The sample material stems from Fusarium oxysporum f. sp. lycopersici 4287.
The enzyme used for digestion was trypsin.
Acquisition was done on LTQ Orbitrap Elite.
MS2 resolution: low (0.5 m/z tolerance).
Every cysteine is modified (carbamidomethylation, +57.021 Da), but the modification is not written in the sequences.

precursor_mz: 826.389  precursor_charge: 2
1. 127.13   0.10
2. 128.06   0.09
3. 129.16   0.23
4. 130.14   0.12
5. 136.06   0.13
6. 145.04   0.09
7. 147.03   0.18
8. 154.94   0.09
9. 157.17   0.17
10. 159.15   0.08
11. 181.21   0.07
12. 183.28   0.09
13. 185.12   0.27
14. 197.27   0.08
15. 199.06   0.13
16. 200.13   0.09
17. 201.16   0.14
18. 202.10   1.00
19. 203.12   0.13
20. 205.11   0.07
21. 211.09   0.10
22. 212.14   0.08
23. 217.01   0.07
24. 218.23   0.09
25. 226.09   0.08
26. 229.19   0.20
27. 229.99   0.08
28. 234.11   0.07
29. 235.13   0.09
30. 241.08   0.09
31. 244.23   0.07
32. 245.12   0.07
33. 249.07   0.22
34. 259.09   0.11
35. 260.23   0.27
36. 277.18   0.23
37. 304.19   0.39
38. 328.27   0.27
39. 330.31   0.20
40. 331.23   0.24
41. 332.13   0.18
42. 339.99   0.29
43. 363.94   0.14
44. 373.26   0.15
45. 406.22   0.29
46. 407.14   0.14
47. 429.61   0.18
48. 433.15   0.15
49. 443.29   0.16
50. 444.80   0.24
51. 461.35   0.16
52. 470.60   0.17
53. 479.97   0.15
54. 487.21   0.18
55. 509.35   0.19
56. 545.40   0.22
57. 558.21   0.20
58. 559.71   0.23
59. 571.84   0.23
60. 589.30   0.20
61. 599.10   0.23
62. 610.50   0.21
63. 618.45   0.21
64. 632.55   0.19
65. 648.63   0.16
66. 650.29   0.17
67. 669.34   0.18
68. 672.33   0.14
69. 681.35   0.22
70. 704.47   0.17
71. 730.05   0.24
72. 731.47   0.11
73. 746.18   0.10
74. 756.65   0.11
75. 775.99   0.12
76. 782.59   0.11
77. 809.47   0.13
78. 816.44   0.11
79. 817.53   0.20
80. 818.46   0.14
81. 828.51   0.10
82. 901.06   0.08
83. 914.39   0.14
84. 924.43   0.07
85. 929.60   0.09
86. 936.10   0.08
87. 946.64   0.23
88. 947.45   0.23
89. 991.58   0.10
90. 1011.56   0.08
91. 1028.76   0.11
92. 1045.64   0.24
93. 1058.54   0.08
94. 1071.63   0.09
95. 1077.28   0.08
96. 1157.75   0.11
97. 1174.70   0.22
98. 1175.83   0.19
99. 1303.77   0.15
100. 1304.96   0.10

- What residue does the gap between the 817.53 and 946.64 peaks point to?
  The interval measures 129.11 and matches glutamate (E), residue mass 129.04.

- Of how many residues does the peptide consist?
  The peptide is 14 residues long.

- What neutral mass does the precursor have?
  1650.763 Da = 2 × (m/z − 1.00728).

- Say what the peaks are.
  - y(1), 147.03
- y(2), 260.23
- y(6), 704.47
- y(7), 817.53
- y(8), 946.64
- y(9), 1045.64
- y(10), 1174.70
- y(11), 1303.77
- b(2), 202.10
- y(1)-H2O, 129.16
- y(4)-NH3, 443.29
- b(2)-NH3, 185.12
- b(3)-H2O or y(3), 331.23
- b(5)-H2O or y(5), 589.30
- y(10) 13C, 1175.83
- y(11) 13C, 1304.96

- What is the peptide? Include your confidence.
  1. SNFEEVELDEEAIK, 99%

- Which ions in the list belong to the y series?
  y1, y2, y6, y7, y8, y9, y10 and y11.

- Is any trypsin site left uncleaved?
  No site was missed.

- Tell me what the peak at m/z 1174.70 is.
  The ion observed at m/z 1174.70 is y(10). It represents the last 10 residues (EVELDEEAIK), charge 1+.